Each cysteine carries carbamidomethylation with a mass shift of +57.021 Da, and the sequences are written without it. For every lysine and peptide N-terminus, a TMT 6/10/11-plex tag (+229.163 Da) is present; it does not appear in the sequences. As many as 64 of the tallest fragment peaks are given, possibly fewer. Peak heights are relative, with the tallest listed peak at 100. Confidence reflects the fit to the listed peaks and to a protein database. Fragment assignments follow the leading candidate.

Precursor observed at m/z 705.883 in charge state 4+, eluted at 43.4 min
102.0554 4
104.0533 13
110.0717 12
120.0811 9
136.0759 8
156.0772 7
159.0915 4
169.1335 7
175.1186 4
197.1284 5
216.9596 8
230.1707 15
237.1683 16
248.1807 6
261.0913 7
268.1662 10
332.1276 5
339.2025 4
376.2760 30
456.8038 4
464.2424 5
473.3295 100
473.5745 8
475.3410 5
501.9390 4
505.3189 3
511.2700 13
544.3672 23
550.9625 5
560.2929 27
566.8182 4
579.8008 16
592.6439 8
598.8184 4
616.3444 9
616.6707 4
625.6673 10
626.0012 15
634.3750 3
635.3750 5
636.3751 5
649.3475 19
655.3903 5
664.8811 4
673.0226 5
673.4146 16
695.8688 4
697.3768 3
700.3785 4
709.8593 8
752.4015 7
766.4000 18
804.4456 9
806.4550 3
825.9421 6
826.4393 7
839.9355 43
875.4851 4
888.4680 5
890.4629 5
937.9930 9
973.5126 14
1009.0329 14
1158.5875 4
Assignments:
ion	m/z
y1 +K	376.2760
y2 +P	473.3295
y2^2+	237.1683
y3 +A	544.3672
y4 +E	673.4146
y5 +M	804.4456
y6 +A	875.4851
b4^2+	511.2700
b5 +H	1158.5875
b5^2+	579.8008
b7^2+ +PY	709.8593
b7^3+	473.5745
b8^2+ +L	766.4000
b9^2+ +F	839.9355
b9^3+	560.2929
b10^2+ +P	888.4680
b10^3+	592.6439
b11^2+ +V	937.9930
b11^3+	625.6673
b12^2+ +A	973.5126
b12^3+	649.3475
b13^2+ +A	1009.0329
b13^3+	673.0226
b3-17	890.4629
int(PV-28)	169.1335
int(PV)	197.1284
int(ME)	261.0913
int(PVA)	268.1662
int(AME)	332.1276
int(PVAA)	339.2025
immonium E	102.0554
immonium M	104.0533
immonium H	110.0717
immonium F	120.0811
immonium Y	136.0759
intact tag	230.1707
b11^3+ isotope	626.0012
Candidate: KCCNHPYLFPVAAMEAPK
ID confidence: 99%
PTMs: only the fixed ones
Elemental formula: C119[13C]12H205N28[15N]3O31S3
Share of listed intensity explained: 80%
Cleavages seen: 13 of 17
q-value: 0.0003
From protein: Chromodomain-helicase-DNA-binding protein 4 (Chd4, E9PU01)
Observed mass: 2819.503 Da

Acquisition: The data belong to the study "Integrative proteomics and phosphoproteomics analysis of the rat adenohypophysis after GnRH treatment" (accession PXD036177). The analysed material came from Rattus norvegicus. Conditions of this sample: material: adenohypophysis; multiplexed conditions: negative control and GnRH (gonadorelin) treated. Digestion protease: trypsin. The peptide ions were fragmented by HCD; the mass spectrometer was Q Exactive HF.